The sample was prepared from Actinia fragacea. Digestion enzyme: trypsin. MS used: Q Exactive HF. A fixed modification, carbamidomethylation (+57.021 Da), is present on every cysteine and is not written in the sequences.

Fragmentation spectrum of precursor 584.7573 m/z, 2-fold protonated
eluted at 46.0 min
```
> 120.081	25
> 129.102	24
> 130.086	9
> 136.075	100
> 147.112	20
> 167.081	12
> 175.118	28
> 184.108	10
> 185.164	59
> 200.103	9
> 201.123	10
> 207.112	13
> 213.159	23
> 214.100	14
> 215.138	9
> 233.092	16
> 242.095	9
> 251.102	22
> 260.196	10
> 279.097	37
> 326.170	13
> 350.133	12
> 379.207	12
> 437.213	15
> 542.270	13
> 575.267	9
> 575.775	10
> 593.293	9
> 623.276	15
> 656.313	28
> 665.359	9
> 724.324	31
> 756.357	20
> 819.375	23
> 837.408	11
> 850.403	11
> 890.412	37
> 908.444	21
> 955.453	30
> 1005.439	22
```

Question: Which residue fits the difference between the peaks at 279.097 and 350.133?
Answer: Measured gap 71.036 versus residue mass 71.037: a match to alanine (A).

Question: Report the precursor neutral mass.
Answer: The expression (m/z − 1.00728) × 2 evaluates to 1167.500 Da.

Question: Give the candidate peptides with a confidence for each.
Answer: YDAYNYFGR
ID confidence: confident

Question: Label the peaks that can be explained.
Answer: 175.118 y1 +R | 379.207 y3 +FG | 542.270 y4 +Y | 656.313 y5 +N | 819.375 y6 +Y | 890.412 y7 +A | 1005.439 y8 +D | 279.097 b2 +YD | 350.133 b3 +A | 251.102 a2 | 120.081 Imm-F | 136.075 Imm-Y